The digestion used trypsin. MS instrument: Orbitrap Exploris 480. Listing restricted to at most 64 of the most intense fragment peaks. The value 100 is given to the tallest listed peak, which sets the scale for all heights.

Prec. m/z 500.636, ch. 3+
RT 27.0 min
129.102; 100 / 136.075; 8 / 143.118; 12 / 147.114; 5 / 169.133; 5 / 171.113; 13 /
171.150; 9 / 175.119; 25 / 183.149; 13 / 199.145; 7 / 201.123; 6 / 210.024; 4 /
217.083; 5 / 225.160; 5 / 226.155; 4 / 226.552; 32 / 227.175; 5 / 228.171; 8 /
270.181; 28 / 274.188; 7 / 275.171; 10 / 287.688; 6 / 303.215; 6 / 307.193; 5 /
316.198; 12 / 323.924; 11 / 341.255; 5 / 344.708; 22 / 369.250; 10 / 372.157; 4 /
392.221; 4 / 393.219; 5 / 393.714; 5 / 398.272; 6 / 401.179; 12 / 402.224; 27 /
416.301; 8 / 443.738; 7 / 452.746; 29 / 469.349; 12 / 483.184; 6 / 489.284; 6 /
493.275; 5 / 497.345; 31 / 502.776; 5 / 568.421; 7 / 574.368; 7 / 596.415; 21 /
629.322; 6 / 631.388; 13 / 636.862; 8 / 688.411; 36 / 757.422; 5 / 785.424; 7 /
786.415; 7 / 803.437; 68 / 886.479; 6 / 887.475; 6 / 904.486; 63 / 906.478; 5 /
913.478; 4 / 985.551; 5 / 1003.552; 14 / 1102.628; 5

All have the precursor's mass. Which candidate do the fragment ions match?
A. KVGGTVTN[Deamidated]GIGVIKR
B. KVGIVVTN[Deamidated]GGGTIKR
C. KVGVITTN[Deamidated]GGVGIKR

B - KVGIVVTN[Deamidated]GGGTIKR. Matched b and y ions: 7 for A, 20 for B and 7 for C.

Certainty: 0.99
Assignments: 803.44 y8 | 904.49 y9 | 688.41 y7 | 497.35 b5 | 452.75 y9++ | 270.18 int(VGI) | 402.22 y8++ | 175.12 y1 | 344.71 y7++ | 596.42 b6 | 1003.55 y10 | 171.11 int(GI) | 631.39 y6 | 316.20 y6++ | 143.12 int(GI-CO) | 469.35 a5 | 369.25 int(VGIV) | 171.15 int(VV-CO) | 228.17 b2 | 416.30 y3 | 636.86 y13++ | 786.42 y8-NH3 | 568.42 a6 | 443.74 y9-H2O++ | 574.37 y5 | 785.42 y8-H2O | 199.15 int(VV) | 303.22 y2 | 398.27 b4 | 886.48 y9-H2O | 201.12 int(VT) | 287.69 y5++ | 393.71 y8-NH3++ | 217.08 int(TN[Deamidated]) | 1102.63 y11 | 393.22 y8-H2O++ | 307.19 y6-H2O++ | 493.28 y10-H2O++ | 985.55 y10-H2O